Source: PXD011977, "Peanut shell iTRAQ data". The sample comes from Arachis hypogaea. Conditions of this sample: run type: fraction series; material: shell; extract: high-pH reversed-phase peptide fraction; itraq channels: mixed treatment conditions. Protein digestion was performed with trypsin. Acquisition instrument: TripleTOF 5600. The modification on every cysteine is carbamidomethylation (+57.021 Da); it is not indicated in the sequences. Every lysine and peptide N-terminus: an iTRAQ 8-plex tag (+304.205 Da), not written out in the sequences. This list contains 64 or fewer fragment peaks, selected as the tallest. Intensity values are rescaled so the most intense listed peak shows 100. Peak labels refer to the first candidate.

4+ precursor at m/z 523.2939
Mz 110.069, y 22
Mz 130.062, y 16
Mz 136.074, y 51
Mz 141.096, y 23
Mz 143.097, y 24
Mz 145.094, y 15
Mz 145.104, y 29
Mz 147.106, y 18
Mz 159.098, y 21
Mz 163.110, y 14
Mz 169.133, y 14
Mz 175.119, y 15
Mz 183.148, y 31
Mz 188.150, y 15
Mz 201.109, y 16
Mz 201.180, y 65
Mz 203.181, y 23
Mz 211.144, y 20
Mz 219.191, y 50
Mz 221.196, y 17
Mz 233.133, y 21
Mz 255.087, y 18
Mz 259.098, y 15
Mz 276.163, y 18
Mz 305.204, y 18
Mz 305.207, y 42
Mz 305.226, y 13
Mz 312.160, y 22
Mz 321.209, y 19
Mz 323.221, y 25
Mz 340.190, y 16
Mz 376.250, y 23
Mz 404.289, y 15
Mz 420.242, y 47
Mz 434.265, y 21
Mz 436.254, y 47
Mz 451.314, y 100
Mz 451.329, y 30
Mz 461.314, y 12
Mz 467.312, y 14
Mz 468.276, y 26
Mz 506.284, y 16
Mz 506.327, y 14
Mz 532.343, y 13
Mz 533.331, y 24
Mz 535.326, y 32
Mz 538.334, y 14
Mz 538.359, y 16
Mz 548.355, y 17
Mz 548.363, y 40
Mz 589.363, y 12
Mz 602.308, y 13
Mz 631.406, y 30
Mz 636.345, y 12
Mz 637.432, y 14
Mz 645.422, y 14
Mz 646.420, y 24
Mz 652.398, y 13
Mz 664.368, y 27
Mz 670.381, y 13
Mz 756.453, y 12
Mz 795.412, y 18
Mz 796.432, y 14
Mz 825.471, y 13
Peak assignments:
- y1 +K, 451.314
- y2 +P, 548.363
- y3 +P, 645.422
- y3(2+), 323.221
- b1 +M, 436.254
- b2 +V, 535.326
- b3 +E, 664.368
- b4 +M, 795.412
- y4-H2O, 756.453
- PLE internal, 340.190
Call: MVEMPVDPLEPPK (99%)
Modifications: only the fixed ones
Monoisotopic mass: 2089.1413 Da
Share of listed intensity explained: 22%
Bonds covered: 7 of 12
Organism: Arachis hypogaea
Precursor neutral mass: 2089.146 Da